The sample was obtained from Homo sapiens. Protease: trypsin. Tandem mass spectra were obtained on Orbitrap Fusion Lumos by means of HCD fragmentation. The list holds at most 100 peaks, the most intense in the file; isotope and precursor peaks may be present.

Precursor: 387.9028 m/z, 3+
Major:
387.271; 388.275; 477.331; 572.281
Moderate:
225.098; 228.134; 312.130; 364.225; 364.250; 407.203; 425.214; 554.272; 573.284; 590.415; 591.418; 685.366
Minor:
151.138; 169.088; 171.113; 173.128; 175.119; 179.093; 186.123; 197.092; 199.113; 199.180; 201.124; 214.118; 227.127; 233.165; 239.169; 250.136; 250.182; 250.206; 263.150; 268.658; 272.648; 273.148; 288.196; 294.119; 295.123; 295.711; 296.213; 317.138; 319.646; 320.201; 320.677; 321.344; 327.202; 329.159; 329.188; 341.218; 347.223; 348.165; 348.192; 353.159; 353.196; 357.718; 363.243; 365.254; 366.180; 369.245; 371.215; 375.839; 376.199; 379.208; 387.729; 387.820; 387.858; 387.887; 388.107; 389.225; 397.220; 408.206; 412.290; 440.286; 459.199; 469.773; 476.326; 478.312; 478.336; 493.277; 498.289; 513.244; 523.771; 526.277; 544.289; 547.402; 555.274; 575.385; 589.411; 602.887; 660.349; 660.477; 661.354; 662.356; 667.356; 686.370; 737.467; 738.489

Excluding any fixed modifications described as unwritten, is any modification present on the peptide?
Yes, a SILAC label on K10.

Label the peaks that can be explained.
- y1, 151.138
- y2, 250.206
- y3, 364.250
- y4, 477.331
- y4++, 239.169
- y5, 590.415
- y5++, 295.711
- y6++, 369.245
- b2, 225.098
- b3, 312.130
- b4, 425.214
- b5, 572.281
- b6, 685.366
- y3-NH3, 347.223
- b3-H2O, 294.119
- b4-H2O, 407.203
- b5-H2O, 554.272
- b6-H2O, 667.356
- a4, 397.220
- a5, 544.289
- int. SI-CO, 173.128
- int. NV-CO, 186.123
- int. SI, 201.124
- int. NV, 214.118
- int. IN, 228.134
- int. INV, 327.202
- int. LIN, 341.218
- int. SIF, 348.192
- int. LINV, 440.286
- b3-H2O isotope, 295.123
- y5++ isotope, 296.213
- y3 isotope, 365.254
- b4-H2O isotope, 408.206
- y4 isotope, 478.336
- b5-H2O isotope, 555.274
- b5 isotope, 573.284
- y5 isotope, 591.418
- b6 isotope, 686.370

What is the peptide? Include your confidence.
SHSIFLINVK[Label:2H(4)] - 0.99